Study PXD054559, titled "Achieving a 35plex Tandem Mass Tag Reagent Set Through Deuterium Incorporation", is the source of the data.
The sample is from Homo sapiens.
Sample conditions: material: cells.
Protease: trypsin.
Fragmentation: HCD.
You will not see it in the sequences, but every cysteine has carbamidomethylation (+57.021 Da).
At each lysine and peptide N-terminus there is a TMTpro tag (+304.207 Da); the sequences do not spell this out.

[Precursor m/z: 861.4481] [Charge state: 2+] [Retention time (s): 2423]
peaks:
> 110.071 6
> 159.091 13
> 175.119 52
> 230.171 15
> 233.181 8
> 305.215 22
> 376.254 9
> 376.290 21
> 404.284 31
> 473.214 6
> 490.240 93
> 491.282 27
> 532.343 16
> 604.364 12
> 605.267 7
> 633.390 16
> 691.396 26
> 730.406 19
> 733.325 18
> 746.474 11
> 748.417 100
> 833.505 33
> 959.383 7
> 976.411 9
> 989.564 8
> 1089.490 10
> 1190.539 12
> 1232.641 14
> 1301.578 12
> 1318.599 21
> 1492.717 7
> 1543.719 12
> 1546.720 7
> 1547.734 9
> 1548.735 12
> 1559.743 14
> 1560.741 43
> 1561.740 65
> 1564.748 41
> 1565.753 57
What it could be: {"VQTLNEQDWER": "90%"}
Mods: only the fixed ones
Chemical formula: C68[13C]7H117N19[15N]2O25
Calculated monoisotopic mass: 1720.8705 Da
Intensity explained: 43%
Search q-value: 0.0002
Protein match: Liprin-alpha-1 (PPFIA1, Q13136)
Residues: 570-580
Taxon: Homo sapiens
Neutral mass: 1720.882 Da
Matched peaks: 159.091 (Imm-W); 175.119 (y(1)); 305.215 (intact tag); 376.290 (a(1)); 404.284 (b(1)); 473.214 (y(3)-17); 490.240 (y(3)); 532.343 (b(2)); 605.267 (y(4)); 633.390 (b(3)); 733.325 (y(5)); 746.474 (b(4)); 959.383 (y(7)-17); 976.411 (y(7)); 989.564 (b(6)); 1089.490 (y(8)); 1190.539 (y(9)); 1232.641 (b(8)); 1301.578 (y(10)-17); 1318.599 (y(10))